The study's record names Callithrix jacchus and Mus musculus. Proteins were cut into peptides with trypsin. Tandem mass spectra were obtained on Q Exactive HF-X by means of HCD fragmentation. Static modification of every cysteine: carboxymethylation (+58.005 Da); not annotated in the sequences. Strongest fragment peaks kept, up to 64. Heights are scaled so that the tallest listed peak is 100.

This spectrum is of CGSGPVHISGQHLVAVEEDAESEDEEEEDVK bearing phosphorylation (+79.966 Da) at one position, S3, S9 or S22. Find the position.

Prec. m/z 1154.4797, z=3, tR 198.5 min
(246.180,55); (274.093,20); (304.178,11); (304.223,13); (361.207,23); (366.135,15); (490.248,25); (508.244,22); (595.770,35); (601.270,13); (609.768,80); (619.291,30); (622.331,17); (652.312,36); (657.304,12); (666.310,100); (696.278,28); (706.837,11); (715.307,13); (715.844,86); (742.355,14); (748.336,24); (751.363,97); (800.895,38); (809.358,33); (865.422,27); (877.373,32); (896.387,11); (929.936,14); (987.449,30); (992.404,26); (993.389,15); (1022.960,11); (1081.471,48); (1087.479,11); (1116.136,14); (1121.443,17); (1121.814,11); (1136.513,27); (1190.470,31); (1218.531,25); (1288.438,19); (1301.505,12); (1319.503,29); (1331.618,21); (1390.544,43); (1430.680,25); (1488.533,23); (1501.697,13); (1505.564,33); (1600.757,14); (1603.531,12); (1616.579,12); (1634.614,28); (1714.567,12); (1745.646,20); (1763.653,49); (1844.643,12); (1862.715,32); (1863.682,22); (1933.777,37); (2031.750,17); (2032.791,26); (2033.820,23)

Looking at b_13^2 at 666.310, b_14^2 at 715.844 and b_15^2 at 751.363, the match is with S22, not with S9. On the basis of b_13^2 at 666.310, b_14^2 at 715.844 and b_15^2 at 751.363, the site that fits is S22, not S3. The answer is S22, corresponding to CGSGPVHISGQHLVAVEEDAES[Phospho]EDEEEEDVK.

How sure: 0.98
Explained peaks: y_2 (246.180), y_3 (361.207), y_4 (490.248), y_5 (619.291), y_6 (748.336), y_7 (877.373), y_8 (992.404), y_9 (1121.443), y_10 (1288.438), y_12 (1488.533), y_13 (1603.531), y_17 (2031.750), b_7 (696.278), b_8 (809.358), b_9 (896.387), b_11 (1081.471), b_12 (1218.531), b_12^2 (609.768), b_13 (1331.618), b_13^2 (666.310), b_14 (1430.680), b_14^2 (715.844), b_15 (1501.697), b_15^2 (751.363), b_16^2 (800.895), b_17^2 (865.422), b_18^2 (929.936), b_19^2 (987.449), b_20^2 (1022.960), b_21^2 (1087.479), y_10-H3PO4 (1190.470), y_11-H3PO4 (1319.503), y_12-H3PO4 (1390.544), y_13-H3PO4 (1505.564), y_14-H3PO4 (1634.614), y_14-H2O (1714.567), y_15-H3PO4 (1763.653), y_16-H3PO4 (1862.715), y_17-H3PO4 (1933.777), b_13-H2O^2 (657.304), b_14-H2O^2 (706.837), b_15-H2O^2 (742.355), parent-H3PO4^3 (1121.814)